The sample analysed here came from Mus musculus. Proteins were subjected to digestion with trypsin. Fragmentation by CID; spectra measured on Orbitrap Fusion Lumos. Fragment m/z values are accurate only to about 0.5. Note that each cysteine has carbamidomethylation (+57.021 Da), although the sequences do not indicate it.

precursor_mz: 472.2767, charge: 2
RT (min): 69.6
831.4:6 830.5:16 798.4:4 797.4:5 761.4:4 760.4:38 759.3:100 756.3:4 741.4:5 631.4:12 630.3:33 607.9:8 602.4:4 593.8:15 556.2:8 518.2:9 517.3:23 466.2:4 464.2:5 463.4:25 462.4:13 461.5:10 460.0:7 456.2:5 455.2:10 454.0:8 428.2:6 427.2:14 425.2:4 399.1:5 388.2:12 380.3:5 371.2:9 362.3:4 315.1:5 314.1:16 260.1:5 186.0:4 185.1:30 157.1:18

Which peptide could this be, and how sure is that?
IALEEQLK (probable) or IAELEQLK (outside chance)

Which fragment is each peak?
a2 (157.1) | b2 (185.1) | y2 (260.1) | y3-NH3 or y6-H2O++ (371.2) | y6++ (380.3) | y3 (388.2) | b4 (427.2) | b4 M+1 (428.2) | precursor-H2O++ (463.4) | y4 (517.3) | y4 M+1 (518.2) | b5 (556.2) | y6-H2O (741.4) | y6 (759.3) | y6 M+1 (760.4) | b7 (797.4) | y7 (830.5) | y7 M+1 (831.4)

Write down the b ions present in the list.
b2, b4, b5 and b7.

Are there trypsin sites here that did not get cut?
No.

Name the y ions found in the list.
y2, y3, y4, y6 and y7.